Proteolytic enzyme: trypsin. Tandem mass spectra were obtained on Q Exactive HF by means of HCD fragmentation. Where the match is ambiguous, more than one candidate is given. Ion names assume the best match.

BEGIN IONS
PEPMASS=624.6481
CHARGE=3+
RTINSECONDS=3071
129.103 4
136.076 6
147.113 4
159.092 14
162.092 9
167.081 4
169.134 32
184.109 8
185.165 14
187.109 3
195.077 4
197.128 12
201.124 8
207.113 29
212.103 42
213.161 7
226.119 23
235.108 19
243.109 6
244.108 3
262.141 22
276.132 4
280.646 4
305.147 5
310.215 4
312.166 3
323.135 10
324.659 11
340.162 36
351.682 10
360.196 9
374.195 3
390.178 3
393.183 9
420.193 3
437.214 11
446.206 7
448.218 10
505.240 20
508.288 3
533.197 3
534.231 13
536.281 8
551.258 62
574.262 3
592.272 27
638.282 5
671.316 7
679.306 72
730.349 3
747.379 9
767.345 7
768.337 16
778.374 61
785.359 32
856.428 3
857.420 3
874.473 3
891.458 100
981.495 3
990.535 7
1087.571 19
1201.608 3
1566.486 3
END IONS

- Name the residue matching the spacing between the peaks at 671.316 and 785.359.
  Gap 114.043: asparagine (N), residue mass 114.043.

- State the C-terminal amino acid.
  Lysine, K.

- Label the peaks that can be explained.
  y1 +K 147.113 | y2 +D 262.141 | y3 +W 448.218 | y4 +G 505.240 | y5 +S 592.272 | y6 +S 679.306 | y7 +V 778.374 | y8 +I 891.458 | y9 +V 990.535 | y10 +P 1087.571 | b2 +FS 235.108 | b4 +PN 446.206 | b6 +PQ 671.316 | b7 +N 785.359 | y1-H2O 129.103 | y5-H2O 574.262 | b7-H2O 767.345 | b7-NH3 768.337 | a2 207.113 | int PV-CO 169.134 | int PN-CO 184.109 | int VI-CO 185.165 | int VS 187.109 | int PV 197.128 | int PN 212.103 | int VI 213.161 | int PQ 226.119 | int QN 243.109 | int GW 244.108 | int PVI 310.215 | int NPQ 340.162 | int PNPQ 437.214 | int PQNPV 536.281 | int PNPQN 551.258 | imm W 159.092

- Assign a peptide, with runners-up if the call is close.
  FSPNPQNPVIVSSGWDK
Confidence: 99%
Competing matches: none found

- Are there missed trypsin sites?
  Missed sites: 0.

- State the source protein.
  Uncharacterized protein (BJF96_g993, A0A2J8FT54), residues 156 to 172.